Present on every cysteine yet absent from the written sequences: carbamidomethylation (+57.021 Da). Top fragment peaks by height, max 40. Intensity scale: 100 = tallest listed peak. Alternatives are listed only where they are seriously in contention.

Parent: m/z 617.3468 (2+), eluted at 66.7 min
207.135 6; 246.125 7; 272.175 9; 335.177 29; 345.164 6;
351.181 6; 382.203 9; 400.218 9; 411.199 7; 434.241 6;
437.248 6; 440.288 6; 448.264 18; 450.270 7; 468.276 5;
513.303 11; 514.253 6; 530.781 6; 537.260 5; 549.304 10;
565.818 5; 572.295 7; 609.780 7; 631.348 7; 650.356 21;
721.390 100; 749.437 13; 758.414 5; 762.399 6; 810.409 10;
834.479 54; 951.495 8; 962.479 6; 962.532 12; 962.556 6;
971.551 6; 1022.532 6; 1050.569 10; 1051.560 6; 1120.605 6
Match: LASQIATTLMGK
Conf.: 99%
Alternative assignments: none
Calculated monoisotopic mass: 1232.6799 Da
Backbone bonds with an ion: 8 of 11
Organism: Schizosaccharomyces pombe
Neutral mass: 1232.679 Da
Order not shown by the fragments: A2-S3, M10-K12
Identified fragments: 335.177 y3, 382.203 b4-H2O, 400.218 b4, 448.264 y4, 513.303 b5, 549.304 y5, 650.356 y6, 721.390 y7, 834.479 y8, 962.532 y9, 1120.605 y11

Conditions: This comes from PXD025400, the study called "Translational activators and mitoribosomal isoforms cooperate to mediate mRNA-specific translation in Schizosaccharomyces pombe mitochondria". Sample species: Schizosaccharomyces pombe 927. Conditions of this sample: material: mitochondria; extract: anti-cMyc immunoprecipitate. Protease: trypsin. Tandem mass spectra were obtained on timsTOF Pro.